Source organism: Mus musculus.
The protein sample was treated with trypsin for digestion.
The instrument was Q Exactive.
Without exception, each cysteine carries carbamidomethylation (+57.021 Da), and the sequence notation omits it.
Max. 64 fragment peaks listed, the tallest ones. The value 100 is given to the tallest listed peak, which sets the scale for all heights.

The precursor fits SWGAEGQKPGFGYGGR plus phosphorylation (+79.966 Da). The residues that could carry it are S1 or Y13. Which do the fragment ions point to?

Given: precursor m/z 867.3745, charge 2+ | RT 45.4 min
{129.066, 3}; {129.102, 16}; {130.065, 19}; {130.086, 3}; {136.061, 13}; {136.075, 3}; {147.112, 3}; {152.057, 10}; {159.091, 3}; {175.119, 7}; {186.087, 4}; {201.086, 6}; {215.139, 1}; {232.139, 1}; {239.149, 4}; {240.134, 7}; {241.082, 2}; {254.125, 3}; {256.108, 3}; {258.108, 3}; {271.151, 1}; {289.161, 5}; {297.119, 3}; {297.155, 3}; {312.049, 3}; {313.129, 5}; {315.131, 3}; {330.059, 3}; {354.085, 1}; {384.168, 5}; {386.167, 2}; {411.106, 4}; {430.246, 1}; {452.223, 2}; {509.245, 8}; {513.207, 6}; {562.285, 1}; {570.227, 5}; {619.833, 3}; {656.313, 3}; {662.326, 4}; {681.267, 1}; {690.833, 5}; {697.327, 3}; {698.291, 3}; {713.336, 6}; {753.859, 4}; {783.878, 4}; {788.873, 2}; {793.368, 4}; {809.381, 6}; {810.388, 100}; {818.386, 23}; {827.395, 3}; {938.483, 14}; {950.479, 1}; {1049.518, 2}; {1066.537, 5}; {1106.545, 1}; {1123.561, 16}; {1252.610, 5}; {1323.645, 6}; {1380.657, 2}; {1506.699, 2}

Checked against y8 at 810.388, y9 at 938.483 and y11 at 1123.561: S1 fits, no fit for Y13. The modification is located at S1, i.e. S(+79.97)WGAEGQKPGFGYGGR.

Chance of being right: 0.99
What each peak is: 129.066 = internal-GA, 136.075 = immonium Y, 159.091 = immonium W, 175.119 = y1, 186.087 = internal-GQ, 201.086 = internal-AE, 232.139 = y2, 256.108 = b2-H3PO4, 258.108 = internal-GAE, 271.151 = y3-H2O, 289.161 = y3, 297.119 = internal-EGQ-H2O, 313.129 = b3-H3PO4, 315.131 = internal-EGQ, 354.085 = b2, 384.168 = b4-H3PO4, 386.167 = internal-AEGQ, 411.106 = b3, 430.246 = internal-KPGF, 452.223 = y4, 509.245 = y5, 513.207 = b5-H3PO4, 562.285 = y11++, 570.227 = b6-H3PO4, 656.313 = y6, 662.326 = y13++, 690.833 = y14++, 698.291 = b7-H3PO4, 713.336 = y7, 783.878 = y15++, 793.368 = y8-NH3, 810.388 = y8, 818.386 = parent-H3PO4++, 938.483 = y9, 1049.518 = y10-NH3, 1066.537 = y10, 1106.545 = y11-NH3, 1123.561 = y11, 1252.610 = y12, 1323.645 = y13, 1380.657 = y14